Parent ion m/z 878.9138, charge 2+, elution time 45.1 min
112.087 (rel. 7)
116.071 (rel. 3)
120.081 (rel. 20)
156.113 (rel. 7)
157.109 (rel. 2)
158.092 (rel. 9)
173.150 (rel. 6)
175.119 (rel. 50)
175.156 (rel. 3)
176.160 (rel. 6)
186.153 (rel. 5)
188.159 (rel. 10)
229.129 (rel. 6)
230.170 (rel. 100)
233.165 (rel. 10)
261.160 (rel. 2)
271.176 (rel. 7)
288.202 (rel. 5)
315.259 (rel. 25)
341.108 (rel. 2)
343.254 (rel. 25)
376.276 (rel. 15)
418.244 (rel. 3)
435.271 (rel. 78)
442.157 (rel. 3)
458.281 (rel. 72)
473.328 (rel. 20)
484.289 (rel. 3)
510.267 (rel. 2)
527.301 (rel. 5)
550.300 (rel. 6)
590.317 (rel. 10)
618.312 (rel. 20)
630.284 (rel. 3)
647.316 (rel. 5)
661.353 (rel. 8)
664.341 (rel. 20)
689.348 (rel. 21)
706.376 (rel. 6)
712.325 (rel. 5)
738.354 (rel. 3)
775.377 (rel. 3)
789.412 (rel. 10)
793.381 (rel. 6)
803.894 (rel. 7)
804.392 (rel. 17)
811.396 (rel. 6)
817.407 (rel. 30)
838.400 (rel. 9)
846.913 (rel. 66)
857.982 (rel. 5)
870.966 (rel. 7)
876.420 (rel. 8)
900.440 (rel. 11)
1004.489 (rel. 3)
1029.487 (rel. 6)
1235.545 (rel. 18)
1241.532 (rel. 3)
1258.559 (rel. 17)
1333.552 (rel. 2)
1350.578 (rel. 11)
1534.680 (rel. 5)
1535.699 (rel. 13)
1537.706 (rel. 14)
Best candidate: [TMT6plex]-LDC[Carbamidomethyl]AQM[Oxidation]ENDFLR
Probability: 99%
Not ruled out: n/a
PTMs: a TMT 6/10/11-plex tag on the N-terminus, carbamidomethylation on C3 and oxidation on M6
Formula: C70[13C]4H118N19[15N]O25S2
Calculated monoisotopic mass: 1755.8123 Da
Error: +0.4 ppm
Explained intensity: 77%
Bonds covered: 11 of 11
Organism: Mus musculus
Stretches of unproven order: none
Matched peaks: 230.170 is cleaved tag, 435.271 is y3, 458.281 is b2, 846.913 is p-CH4SO++, 175.119 is y1, 817.407 is b5, 315.259 is a1, 343.254 is b1, 689.348 is b4, 120.081 is immonium F, 618.312 is b3, 664.341 is y5, 1235.545 is y10-CH4SO, 1258.559 is b9-CH4SO, 1350.578 is y11-CH4SO, 900.440 is b6-CH4SO, 233.165 is int FL-CO, 789.412 is a5, 590.317 is a3, 158.092 is y1-NH3, 876.420 is y7-CH4SO, 661.353 is a4, 112.087 is immonium R-NH3, 271.176 is y2-NH3, 793.381 is y6, 550.300 is y4, 1029.487 is b7-CH4SO, 647.316 is y5-NH3, 288.202 is y2, 775.377 is y6-H2O, 418.244 is y3-NH3, 261.160 is int FL, 157.109 is y1-H2O

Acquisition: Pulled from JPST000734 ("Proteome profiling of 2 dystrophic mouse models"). organism=Mus musculus. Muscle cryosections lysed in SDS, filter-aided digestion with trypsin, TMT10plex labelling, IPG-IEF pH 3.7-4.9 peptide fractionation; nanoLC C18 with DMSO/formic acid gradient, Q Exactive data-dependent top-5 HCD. Digestion was done with trypsin. The measurements used Q Exactive as the mass spectrometer and HCD for fragmentation.